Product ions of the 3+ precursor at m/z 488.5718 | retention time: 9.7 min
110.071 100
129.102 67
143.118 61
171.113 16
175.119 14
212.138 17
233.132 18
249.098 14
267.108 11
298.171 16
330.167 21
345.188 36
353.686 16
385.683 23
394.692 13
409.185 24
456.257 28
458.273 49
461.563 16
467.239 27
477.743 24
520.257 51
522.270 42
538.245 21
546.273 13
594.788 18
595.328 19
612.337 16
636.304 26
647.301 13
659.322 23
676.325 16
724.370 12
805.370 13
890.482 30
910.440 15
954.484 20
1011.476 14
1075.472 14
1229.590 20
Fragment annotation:
- 110.071: immonium H
- 175.119: y1
- 212.138: b2-CH4SO
- 298.171: y5-CH4SO²⁺
- 330.167: y5²⁺
- 345.188: y3-CH4SO
- 385.683: y6-H2O²⁺
- 394.692: y6²⁺
- 409.185: y3
- 458.273: y4-CH4SO
- 467.239: parent-CH4SO³⁺
- 522.270: y4
- 538.245: y9²⁺
- 594.788: y10²⁺
- 595.328: y5-CH4SO
- 612.337: b6-CH4SO
- 636.304: b11-H2O²⁺
- 659.322: y5
- 676.325: b6
- 724.370: y6-CH4SO
- 805.370: b7
- 910.440: y8-CH4SO
- 1075.472: y9
Peptide: KM(+15.99)LTADEHLM(+15.99)SR - high, 99%
PTMs: oxidation on M2 and oxidation on M10; Theoretical neutral mass: 1462.6908 Da; Mass error: +1.9 ppm; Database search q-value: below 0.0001; Protein: Fe2OG dioxygenase domain-containing protein (SMACR_04050, A0A8S8ZRS4); Position in protein: 337-348; Species: Sordaria macrospora; Order taken from the database: K1-M2, T4-D6, M10-S11

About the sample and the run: The specimen is from Sordaria macrospora. Proteins were subjected to digestion with trypsin.